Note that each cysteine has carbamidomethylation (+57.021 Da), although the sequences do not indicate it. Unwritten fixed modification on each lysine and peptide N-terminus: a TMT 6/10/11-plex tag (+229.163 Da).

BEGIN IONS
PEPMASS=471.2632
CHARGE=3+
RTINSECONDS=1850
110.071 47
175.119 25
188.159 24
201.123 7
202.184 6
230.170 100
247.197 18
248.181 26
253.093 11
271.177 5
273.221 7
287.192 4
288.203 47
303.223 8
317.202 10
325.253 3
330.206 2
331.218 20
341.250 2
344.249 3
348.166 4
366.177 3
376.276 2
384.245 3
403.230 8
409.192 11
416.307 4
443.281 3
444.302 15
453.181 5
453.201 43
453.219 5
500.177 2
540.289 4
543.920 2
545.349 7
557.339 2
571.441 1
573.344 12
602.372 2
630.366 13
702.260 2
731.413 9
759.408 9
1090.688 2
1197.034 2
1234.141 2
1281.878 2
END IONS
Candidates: {"TLEGELHDLR": "firm"}
Modified residues: only the fixed ones; Molecular formula: C58[13C]4H103N16[15N]O20; Error: +0.6 ppm; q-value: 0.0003; Source protein: Prelamin-A/C (LMNA, P02545); Neutral mass: 1410.768 Da; Order not shown by the fragments: none
Ions assigned:
175.119 y1+
288.203 y2+
403.230 y3+
540.289 y4+
331.218 b1+
444.302 b2+
573.344 b3+
630.366 b4+
759.408 b5+
271.177 y2-NH3+
303.223 a1+
416.307 a2+
545.349 a3+
602.372 a4+
731.413 a5+
253.093 internal HD
366.177 internal LHD
110.071 imm(H)
230.170 cleaved tag

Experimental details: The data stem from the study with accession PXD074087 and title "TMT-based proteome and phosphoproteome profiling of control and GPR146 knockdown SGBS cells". Sample: Homo sapiens. Recorded for this sample: strain: SGBS; material: preadipocyte cells; extract: TiO2-enriched phosphopeptides; multiplexed conditions: control and GPR146 knockdown, 3 replicates each. The proteins underwent trypsin digestion. The instrument in this experiment was Orbitrap Fusion Lumos; ions were fragmented by HCD.